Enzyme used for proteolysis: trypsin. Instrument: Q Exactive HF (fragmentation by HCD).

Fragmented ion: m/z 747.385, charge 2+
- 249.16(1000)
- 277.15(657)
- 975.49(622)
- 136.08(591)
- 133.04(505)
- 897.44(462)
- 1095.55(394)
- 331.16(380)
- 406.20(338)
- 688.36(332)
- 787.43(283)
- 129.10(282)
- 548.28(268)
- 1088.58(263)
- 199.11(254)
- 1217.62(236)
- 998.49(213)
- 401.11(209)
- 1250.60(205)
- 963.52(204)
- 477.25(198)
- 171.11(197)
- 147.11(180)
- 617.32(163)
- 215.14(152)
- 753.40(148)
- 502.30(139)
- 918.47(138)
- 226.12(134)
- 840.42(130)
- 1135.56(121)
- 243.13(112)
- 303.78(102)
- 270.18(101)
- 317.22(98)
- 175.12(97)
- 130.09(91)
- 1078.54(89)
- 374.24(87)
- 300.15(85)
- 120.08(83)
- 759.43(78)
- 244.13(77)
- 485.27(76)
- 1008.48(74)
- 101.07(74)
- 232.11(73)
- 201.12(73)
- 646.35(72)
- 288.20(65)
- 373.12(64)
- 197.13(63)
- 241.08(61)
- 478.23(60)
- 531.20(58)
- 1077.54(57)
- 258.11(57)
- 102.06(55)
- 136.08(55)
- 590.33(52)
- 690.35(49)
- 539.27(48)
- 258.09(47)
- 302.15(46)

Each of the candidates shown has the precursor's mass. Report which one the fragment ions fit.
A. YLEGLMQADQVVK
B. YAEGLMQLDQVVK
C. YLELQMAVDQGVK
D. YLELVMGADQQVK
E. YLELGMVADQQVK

E.

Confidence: near certain
Annotation: {"y1 +K": 147.11, "y3 +QV": 374.24, "y4 +Q": 502.30, "y5 +D": 617.32, "y6 +A": 688.36, "y7 +V": 787.43, "y8 +M": 918.47, "y9 +G": 975.49, "y10 +L": 1088.58, "y11 +E": 1217.62, "b2 +YL": 277.15, "b3 +E": 406.20, "y1-H2O": 129.10, "y1-NH3": 130.09, "y4-NH3": 485.27, "a2": 249.16, "internal-LG": 171.11, "internal-LE-CO": 215.14, "internal-LE": 243.13, "internal-ELG": 300.15, "internal-LGM": 302.15, "imm. Q": 101.07, "imm. E": 102.06, "imm. Y": 136.08}